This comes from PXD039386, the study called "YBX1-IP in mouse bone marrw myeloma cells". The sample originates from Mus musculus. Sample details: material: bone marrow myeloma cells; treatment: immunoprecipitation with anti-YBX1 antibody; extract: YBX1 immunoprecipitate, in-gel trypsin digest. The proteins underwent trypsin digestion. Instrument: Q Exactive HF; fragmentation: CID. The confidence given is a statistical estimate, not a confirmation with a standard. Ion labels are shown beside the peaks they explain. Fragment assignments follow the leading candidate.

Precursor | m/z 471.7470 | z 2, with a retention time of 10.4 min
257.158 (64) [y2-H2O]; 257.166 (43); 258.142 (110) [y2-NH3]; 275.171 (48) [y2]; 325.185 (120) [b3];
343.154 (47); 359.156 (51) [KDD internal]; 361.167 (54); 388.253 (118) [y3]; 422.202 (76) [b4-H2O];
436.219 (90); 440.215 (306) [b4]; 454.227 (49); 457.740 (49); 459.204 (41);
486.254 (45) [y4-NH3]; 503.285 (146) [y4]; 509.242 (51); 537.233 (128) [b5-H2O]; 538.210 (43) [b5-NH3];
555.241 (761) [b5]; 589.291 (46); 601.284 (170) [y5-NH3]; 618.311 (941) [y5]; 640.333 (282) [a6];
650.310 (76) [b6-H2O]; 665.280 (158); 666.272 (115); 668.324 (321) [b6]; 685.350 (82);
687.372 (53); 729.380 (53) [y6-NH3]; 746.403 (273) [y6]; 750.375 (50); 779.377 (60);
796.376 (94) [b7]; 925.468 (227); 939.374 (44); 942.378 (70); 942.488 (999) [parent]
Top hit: VN[-17.0265]KDDIQK
Match probability: 0.75
Other possibilities: another sequence or form 0.25
Observed mass: 941.479 Da